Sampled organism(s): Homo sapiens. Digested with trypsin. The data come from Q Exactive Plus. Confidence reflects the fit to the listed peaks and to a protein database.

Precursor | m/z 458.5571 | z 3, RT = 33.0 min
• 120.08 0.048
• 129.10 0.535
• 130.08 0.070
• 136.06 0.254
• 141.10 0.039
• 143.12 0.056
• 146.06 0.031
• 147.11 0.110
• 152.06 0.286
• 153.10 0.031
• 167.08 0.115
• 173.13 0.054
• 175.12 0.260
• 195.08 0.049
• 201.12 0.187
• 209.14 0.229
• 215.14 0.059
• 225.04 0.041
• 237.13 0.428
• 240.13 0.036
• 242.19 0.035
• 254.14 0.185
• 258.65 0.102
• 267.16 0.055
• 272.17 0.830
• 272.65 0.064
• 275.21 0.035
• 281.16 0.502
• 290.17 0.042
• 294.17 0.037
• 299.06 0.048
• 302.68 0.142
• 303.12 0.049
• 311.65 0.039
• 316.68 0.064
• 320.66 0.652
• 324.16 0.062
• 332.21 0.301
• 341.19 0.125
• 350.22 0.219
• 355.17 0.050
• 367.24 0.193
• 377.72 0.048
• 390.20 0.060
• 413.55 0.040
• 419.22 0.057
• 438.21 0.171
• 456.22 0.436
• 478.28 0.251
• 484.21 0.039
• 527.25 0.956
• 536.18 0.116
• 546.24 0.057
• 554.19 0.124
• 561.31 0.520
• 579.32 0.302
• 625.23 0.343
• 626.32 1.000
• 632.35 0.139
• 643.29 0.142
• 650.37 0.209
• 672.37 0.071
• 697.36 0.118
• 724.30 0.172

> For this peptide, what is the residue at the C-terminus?
Arginine [R].

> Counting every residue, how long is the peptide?
Length: 12 residues.

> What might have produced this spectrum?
{"HVLQTAVADS[Phospho]PR": "99%"}

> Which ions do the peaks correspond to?
175.12	y1
209.14	a2
237.13	b2
272.17	y2
281.16	b5-18(2+)
290.17	b5(2+)
316.68	b6-18(2+)
332.21	b3-18
341.19	y3-98
350.22	b3
456.22	y4-98
478.28	b4
527.25	y5-98
536.18	y4-18
554.19	y4
561.31	b5-18
579.32	b5
625.23	y5
626.32	y6-98
632.35	b6-18
650.37	b6
697.36	y7-98
724.30	y6

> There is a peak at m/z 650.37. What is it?
The peak at m/z 650.37 is b6: the first 6 residues (HVLQTA), charge 1+.